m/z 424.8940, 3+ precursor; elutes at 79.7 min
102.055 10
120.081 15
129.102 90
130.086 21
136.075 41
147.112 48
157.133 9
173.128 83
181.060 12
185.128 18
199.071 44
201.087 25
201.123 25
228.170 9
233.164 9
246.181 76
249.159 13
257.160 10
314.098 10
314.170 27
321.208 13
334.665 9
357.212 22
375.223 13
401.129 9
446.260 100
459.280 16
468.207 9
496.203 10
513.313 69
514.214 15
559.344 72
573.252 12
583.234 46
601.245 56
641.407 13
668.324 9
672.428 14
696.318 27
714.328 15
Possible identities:
* (+26)-GDSLDSVEALIK: 20%
* (+26)-GDSLDSVEALLK: 20%
Precursor neutral mass: 1271.660 Da
Interpreted peaks (first sequence):
Imm-E: 102.06
y1-H2O: 129.10
y1-NH3: 130.09
y1: 147.11
b2-H2O: 181.06
b2: 199.07
int EAL: 314.17
b5-H2O: 496.20
b5: 514.21
a6: 573.25
b6-H2O: 583.23
b6: 601.25
y6: 672.43

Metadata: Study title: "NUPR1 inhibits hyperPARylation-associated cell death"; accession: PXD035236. Sample from Homo sapiens. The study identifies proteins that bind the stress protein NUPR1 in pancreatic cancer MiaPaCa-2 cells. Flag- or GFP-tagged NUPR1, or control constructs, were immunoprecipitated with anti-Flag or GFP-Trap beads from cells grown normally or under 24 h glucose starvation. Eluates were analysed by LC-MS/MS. Recorded for this sample: strain: MiaPaCa-2; material: cell lysate immunoprecipitate; genotype: Flag-NUPR1 overexpression; treatment: glucose starvation; time: 24 h; extract: anti-Flag immunoprecipitation. Peptides were generated by digestion with trypsin. The measurements used Q Exactive Plus as the mass spectrometer and HCD for fragmentation.